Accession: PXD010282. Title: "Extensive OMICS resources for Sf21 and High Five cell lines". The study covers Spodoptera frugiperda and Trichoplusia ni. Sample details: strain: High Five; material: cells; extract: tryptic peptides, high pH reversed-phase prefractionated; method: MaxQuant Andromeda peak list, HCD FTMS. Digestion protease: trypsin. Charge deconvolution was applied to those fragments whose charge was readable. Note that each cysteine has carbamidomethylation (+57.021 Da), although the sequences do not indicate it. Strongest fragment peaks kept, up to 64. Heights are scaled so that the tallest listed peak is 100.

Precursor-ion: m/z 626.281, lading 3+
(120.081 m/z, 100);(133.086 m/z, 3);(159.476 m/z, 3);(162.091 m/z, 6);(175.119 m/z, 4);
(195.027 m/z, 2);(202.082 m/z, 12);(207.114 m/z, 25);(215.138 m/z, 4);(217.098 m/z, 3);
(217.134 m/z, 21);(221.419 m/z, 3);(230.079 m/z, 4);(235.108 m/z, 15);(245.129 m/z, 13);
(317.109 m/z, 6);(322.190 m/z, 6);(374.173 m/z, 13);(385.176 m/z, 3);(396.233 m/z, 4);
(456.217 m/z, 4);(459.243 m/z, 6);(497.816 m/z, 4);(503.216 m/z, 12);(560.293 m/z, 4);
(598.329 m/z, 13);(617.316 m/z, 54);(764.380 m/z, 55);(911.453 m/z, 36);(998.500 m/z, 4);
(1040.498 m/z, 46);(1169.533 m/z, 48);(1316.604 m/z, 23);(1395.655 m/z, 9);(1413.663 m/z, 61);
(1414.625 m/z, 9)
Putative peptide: FSNDPFEEFFGTHFR
Confidence in the match: almost certain
PTMs: none
Molecular formula: C89H113N21O25
Monoisotopic mass: 1875.8216 Da
Intensity explained: 90%
Neutral mass: 1875.821 Da
Residues the ladder does not order: F1-S2, N3-D4
Identified fragments: 120.08 Imm-F, 175.12 y1, 202.08 internal SN, 207.11 a2, 217.10 b2-H2O, 217.13 internal PF-CO, 230.08 internal ND, 235.11 b2, 245.13 internal PF, 317.11 internal SND, 322.19 y2, 374.17 internal PFE, 459.24 y3, 503.22 internal PFEE, 560.29 y4, 617.32 y5, 764.38 y6, 911.45 y7, 1040.50 y8, 1169.53 y9, 1316.60 y10, 1395.66 y11-H2O, 1413.66 y11